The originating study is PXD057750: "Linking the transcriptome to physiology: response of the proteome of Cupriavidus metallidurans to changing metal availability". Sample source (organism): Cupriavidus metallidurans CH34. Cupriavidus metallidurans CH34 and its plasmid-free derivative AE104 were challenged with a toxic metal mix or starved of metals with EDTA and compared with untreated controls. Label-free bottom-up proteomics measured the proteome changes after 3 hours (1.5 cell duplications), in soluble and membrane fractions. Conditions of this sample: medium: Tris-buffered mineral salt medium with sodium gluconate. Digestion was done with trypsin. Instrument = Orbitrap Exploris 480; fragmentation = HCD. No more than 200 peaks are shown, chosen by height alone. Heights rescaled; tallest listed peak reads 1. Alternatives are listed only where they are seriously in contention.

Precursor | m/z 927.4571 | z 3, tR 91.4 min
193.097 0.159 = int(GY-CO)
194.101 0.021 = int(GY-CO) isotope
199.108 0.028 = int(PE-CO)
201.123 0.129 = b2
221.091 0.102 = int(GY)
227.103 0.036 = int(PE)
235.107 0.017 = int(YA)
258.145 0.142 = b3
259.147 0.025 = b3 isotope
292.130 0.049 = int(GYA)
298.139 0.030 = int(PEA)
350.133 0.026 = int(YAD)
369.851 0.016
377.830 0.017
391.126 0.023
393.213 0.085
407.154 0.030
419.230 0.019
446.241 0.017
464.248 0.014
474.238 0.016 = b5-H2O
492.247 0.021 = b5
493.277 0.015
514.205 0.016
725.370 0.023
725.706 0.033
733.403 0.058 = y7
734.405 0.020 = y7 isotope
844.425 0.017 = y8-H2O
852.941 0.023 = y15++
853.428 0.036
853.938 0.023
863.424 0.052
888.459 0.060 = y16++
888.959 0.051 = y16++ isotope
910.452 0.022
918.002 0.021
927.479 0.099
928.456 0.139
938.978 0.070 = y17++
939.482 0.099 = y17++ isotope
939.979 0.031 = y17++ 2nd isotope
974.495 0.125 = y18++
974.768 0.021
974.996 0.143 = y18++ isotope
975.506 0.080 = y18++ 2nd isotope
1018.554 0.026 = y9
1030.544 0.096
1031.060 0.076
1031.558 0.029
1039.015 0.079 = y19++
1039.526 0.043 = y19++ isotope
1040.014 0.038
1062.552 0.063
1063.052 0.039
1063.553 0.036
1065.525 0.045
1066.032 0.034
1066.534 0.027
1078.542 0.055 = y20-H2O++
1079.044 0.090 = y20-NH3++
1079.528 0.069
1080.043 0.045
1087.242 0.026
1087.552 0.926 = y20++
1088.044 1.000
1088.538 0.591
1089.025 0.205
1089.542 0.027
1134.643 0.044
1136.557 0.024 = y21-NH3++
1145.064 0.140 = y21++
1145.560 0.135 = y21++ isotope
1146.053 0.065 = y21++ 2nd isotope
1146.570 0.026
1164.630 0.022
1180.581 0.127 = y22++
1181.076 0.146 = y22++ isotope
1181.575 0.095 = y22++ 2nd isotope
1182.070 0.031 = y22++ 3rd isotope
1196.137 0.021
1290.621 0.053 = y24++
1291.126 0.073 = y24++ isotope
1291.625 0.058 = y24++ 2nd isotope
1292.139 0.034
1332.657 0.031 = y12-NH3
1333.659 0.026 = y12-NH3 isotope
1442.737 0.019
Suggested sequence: SLGYADPEATANQLTTEREPVSGFAR
Confidence: high
Mods: none; Chemical formula: C119H186N34O43; Calculated monoisotopic mass: 2779.3413 Da; Explained intensity: 53%; Bond coverage: 12 of 25; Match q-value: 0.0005; Protein: Nitroreductase (Rmet_1203, Q1LP37); Protein positions: 203-228; Organism: Cupriavidus metallidurans; Cleavage: one end was not made by the enzyme; Residues whose order the peaks leave open: S1-L2, N12-E17, R18-E19, P20-R26